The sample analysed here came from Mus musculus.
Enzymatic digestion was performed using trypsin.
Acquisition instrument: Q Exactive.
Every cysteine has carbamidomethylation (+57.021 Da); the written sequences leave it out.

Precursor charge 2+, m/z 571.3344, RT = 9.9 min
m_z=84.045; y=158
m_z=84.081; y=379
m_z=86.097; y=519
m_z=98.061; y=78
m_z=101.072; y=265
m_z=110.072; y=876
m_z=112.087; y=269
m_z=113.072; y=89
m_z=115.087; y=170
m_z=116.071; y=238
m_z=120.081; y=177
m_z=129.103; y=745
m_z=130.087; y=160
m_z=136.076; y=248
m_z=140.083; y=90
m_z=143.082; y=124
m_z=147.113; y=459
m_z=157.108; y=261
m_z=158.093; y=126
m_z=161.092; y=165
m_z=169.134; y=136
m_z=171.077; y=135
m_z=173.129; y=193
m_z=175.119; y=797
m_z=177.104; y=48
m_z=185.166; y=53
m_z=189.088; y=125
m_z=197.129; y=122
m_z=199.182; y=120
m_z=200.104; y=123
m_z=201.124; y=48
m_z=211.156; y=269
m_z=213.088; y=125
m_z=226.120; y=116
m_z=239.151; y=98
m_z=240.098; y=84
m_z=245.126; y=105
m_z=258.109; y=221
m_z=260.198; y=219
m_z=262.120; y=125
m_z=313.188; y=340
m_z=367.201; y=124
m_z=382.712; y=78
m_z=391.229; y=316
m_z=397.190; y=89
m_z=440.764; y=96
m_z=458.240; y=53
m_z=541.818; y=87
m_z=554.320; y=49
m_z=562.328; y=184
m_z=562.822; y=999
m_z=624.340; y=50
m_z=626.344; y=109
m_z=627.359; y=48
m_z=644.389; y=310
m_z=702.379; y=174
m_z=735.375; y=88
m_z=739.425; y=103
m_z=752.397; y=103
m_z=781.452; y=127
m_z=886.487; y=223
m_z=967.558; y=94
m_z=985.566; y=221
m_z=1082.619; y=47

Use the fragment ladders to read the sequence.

The precursor is at m/z 571.3344, its charge is 2+, and its neutral mass is 1140.654 Da.

The y ladder begins at 19.018 (water plus a proton) and is read from the C-terminus:
y1 175.119: +156.101 = R
y(n) 626.344: +451.225 = residues not identified by this step
y(n) 739.425: +113.081 = L/I
y(n) 886.487: +147.062 = F
y(n) 985.566: +99.079 = V
Intact peptide (MH+) less the final y ion: 156.10 = R

The b series goes from the N-terminus, and its starting value is a proton (1.007):
b(n) 644.389: +643.382 = residues not identified by this step
b(n) 781.452: +137.063 = H
b(n) 967.558: +186.106 = possibly S + V (order not shown)
Mass difference, last b ion to MH+ minus H2O: 156.09 = R

From b 644.389, y 626.344 and the neutral mass: 128.06 = Q

Reading, N- to C-terminus: RVFLQH[186.106]R (unresolved stretches are given as masses). L stands for leucine or isoleucine, which have the same mass.

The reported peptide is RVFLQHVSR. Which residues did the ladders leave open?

186.106: VS, 186.100 by calculation
Peptide mass: 1140.652 Da (calculated).

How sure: confident, 99%
Assignments:
m/z 175.119: y1
m/z 626.344: y5
m/z 739.425: y6
m/z 886.487: y7
m/z 985.566: y8
m/z 644.389: b5
m/z 781.452: b6
m/z 391.229: b6²⁺
m/z 440.764: b7²⁺
m/z 967.558: b8
m/z 157.108: y1-H2O
m/z 158.093: y1-NH3
m/z 245.126: y2-NH3
m/z 239.151: b2-NH3
m/z 627.359: b5-NH3
m/z 382.712: b6-NH3²⁺
m/z 562.328: precursor-H2O²⁺
m/z 562.822: precursor-NH3²⁺
m/z 84.045: imm(Q-NH3)
m/z 86.097: imm(L/I)
m/z 101.072: imm(Q)
m/z 110.072: imm(H)
m/z 112.087: imm(R-NH3)
m/z 120.081: imm(F)